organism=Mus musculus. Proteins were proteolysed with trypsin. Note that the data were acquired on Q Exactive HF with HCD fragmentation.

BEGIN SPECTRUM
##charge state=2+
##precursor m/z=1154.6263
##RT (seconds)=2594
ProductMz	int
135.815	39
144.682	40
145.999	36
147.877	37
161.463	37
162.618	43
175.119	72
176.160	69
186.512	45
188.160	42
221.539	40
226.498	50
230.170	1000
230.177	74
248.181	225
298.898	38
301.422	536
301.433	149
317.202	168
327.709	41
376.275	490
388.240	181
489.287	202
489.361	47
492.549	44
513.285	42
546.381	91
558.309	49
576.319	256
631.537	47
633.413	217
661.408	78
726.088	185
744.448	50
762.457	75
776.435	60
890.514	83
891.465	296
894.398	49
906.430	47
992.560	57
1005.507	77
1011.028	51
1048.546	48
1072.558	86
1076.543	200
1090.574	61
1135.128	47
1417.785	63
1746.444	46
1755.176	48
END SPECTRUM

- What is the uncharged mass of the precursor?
  2307.238 Da. Working: subtract the proton mass 1.00728 from the m/z, then multiply by 2.

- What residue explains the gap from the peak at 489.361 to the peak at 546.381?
  The separation is 57.020, consistent with glycine (G) at residue mass 57.021.

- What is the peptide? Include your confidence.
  {"(+229.16)-SATSLSN(+0.98)GGAIQTQESGIK(+229.16)": "very high, 99%"}

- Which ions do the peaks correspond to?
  {"376.28": "y1 +K(+229.16)", "489.36": "y2 +I", "546.38": "y3 +G", "633.41": "y4 +S", "762.46": "y5 +E", "890.51": "y6 +Q", "1417.79": "y12", "317.20": "b1 +(+229.16)-S", "388.24": "b2 +A", "489.29": "b3 +T", "576.32": "b4 +S", "776.44": "b6 +LS", "891.47": "b7 +N(+0.98)", "1005.51": "b9 +GG", "1076.54": "b10 +A", "744.45": "y5-H2O", "558.31": "b4-H2O", "1048.55": "a10", "230.17": "tag ion"}

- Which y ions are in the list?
  y1, y2, y3, y4, y5, y6 and y12.

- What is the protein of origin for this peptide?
  Voltage-dependent N-type calcium channel subunit alpha-1B (Cacna1b, O55017), residues 1907 to 1925.

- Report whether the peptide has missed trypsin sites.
  None were missed.